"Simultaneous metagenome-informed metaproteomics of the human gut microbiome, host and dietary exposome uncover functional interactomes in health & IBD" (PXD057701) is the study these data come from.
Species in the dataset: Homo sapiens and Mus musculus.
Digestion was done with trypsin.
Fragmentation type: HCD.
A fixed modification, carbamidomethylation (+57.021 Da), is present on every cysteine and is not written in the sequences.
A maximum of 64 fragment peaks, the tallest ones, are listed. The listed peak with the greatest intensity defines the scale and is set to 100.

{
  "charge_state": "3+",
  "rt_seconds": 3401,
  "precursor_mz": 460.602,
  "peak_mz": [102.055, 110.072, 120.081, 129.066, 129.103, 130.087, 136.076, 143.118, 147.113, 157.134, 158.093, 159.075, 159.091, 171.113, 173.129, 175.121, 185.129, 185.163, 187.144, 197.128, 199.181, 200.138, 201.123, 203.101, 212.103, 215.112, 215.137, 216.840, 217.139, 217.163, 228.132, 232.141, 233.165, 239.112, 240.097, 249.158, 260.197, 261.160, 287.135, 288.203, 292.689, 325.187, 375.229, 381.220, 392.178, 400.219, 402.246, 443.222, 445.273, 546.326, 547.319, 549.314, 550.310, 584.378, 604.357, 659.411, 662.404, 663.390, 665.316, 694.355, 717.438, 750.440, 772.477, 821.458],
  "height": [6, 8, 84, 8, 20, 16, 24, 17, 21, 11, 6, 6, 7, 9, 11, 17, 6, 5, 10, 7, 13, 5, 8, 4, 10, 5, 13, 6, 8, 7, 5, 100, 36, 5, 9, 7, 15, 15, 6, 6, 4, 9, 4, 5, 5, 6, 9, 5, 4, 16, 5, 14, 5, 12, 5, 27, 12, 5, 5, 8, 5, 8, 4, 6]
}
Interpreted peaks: 147.113 y1 | 260.197 y2 | 187.144 y3²⁺ | 584.378 y5 | 292.689 y5²⁺ | 129.103 y1-H2O | 130.087 y1-NH3 | 215.137 a2 | 102.055 immonium E | 110.072 immonium H
Best match: LETHTTLPNILK
Confidence in the match: 0.90
Molecular formula: C62H106N16O19 | Theoretical neutral mass: 1378.7820 Da | Bond coverage: 4 of 11 | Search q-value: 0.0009